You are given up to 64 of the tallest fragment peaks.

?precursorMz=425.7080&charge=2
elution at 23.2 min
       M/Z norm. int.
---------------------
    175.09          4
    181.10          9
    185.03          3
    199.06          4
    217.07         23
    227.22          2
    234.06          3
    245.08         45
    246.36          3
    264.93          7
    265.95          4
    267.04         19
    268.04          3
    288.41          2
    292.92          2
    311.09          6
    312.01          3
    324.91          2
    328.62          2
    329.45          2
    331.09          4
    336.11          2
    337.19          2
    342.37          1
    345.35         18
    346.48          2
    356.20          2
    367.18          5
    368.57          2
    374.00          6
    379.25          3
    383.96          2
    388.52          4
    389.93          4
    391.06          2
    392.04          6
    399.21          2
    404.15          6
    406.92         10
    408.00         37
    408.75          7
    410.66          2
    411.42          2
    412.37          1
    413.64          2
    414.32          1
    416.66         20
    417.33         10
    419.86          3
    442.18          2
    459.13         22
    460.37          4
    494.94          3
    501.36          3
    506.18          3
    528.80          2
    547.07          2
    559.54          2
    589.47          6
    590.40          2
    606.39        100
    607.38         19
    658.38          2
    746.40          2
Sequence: DEFNGLR
Reliability: 99%
Chemical formula: C36H55N11O13 | Calculated monoisotopic mass: 849.3981 Da | Error: +4.0 ppm | Matched intensity: 53% | Backbone bonds with an ion: 4 of 6 | Protein's organism: Trypanosoma brucei | Neutral mass: 849.401 Da
What each peak is: y1 175.09; y3 345.35; y4 459.13; y5 606.39; b2 245.08; b3 392.04; b4 506.18; b6-18 658.38; a2 217.07; prec-18^2+ 416.66; y5 M+1 607.38

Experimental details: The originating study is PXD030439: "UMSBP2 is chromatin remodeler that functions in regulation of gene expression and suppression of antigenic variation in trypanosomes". The sample is from Trypanosoma brucei. Protease: trypsin. How were the spectra acquired? On LTQ Orbitrap, using CID. Fragments were measured at unit resolution, so match them within 0.5 m/z.